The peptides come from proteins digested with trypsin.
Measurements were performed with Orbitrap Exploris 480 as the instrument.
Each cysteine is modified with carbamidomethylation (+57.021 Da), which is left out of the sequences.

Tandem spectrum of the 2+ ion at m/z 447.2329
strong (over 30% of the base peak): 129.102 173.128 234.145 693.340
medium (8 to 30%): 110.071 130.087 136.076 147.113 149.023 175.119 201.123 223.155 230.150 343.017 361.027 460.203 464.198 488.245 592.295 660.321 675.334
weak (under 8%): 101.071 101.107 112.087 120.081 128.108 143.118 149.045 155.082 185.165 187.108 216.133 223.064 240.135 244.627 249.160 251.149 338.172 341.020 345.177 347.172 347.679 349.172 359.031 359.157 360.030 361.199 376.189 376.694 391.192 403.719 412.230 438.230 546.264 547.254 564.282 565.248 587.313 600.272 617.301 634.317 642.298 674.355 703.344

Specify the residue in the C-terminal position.
The residue is lysine (K).

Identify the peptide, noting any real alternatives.
SITKDDSK
Estimated confidence: high, 99%

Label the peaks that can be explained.
101.107	imm. K
129.102	y(1)-H2O
130.087	y(1)-NH3
147.113	y(1)
173.128	a(2)
201.123	b(2)
216.133	y(2)-H2O
230.150	int TK
234.145	y(2)
338.172	y(6)-H2O(2+)
345.177	int TKD
347.172	y(6)(2+)
349.172	y(3)
359.157	int KDD
403.719	y(7)(2+)
438.230	precursor-H2O(2+)
460.203	int TKDD
464.198	y(4)
592.295	y(5)
660.321	b(6)
675.334	y(6)-H2O
693.340	y(6)

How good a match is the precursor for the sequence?
We calculate m/z 447.2324, so the error is +1.2 ppm.

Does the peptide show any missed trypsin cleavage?
The number of missed sites is 1: after K4.

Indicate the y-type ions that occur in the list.
y1, y2, y3, y4, y5, y6 and y7.

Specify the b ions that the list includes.
b2 and b6.